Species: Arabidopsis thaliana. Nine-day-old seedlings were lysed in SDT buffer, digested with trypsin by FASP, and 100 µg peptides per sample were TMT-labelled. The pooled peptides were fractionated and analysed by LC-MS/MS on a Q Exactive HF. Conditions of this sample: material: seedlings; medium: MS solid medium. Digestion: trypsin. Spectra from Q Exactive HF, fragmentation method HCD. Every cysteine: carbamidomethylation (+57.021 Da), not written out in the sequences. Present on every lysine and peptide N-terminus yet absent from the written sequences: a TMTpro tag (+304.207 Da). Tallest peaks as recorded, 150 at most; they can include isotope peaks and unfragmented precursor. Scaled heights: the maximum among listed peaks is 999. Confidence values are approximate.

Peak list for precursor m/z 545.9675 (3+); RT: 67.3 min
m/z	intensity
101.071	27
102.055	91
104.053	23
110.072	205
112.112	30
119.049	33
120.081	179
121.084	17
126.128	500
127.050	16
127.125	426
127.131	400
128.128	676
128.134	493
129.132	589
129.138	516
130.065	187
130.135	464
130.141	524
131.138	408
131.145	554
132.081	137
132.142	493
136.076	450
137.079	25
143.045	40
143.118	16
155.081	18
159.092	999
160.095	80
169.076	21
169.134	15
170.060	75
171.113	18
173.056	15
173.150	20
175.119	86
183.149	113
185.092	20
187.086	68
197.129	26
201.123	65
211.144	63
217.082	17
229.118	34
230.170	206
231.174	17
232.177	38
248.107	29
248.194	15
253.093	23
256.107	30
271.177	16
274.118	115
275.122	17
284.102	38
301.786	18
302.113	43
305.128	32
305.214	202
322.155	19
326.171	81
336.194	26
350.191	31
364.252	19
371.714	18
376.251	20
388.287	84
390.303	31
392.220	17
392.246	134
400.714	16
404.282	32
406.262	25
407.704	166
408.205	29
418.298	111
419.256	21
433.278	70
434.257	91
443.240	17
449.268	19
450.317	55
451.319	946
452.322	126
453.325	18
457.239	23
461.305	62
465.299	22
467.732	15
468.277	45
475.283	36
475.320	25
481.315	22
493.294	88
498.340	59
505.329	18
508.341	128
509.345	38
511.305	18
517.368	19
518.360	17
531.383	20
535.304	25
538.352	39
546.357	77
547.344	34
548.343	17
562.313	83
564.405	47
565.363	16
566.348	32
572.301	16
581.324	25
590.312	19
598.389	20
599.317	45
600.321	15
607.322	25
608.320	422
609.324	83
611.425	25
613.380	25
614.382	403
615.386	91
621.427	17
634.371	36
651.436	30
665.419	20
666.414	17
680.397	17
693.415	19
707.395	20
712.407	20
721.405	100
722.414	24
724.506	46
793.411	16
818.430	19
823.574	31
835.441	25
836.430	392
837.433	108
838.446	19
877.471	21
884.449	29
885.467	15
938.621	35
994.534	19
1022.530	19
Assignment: STN[Deamidated]LDWYK [high]
Monoisotopic mass: 1634.8801 Da
Intensity explained: 71%
Backbone bonds with an ion: 7 of 7
Assignments:
159.09 → imm(W)
451.32 → y1
128.13 → tag reporter
129.13 → tag reporter
131.15 → tag reporter
130.14 → tag reporter
129.14 → tag reporter
126.13 → tag reporter
128.13 → tag reporter
132.14 → tag reporter
130.14 → tag reporter
136.08 → imm(Y)
127.13 → tag reporter
608.32 → b3
131.14 → tag reporter
614.38 → y2
127.13 → tag reporter
836.43 → b5
305.21 → tag ion
392.25 → b1
452.32 → y1 M+1
274.12 → int. DW-CO
837.43 → b5 M+1
721.41 → b4
615.39 → y2 M+1
493.29 → b2
609.32 → b3 M+1
160.10 → imm(W) M+1
201.12 → int. N[Deamidated]L-CO
302.11 → int. DW
475.28 → b2-H2O
229.12 → int. N[Deamidated]L
137.08 → imm(Y) M+1
722.41 → b4 M+1
465.30 → a2
590.31 → b3-H2O
364.25 → a1
453.33 → y1 M+2
392.22 → y3-NH3++
275.12 → int. DW-CO M+1
217.08 → int. TN[Deamidated]
572.30 → y6++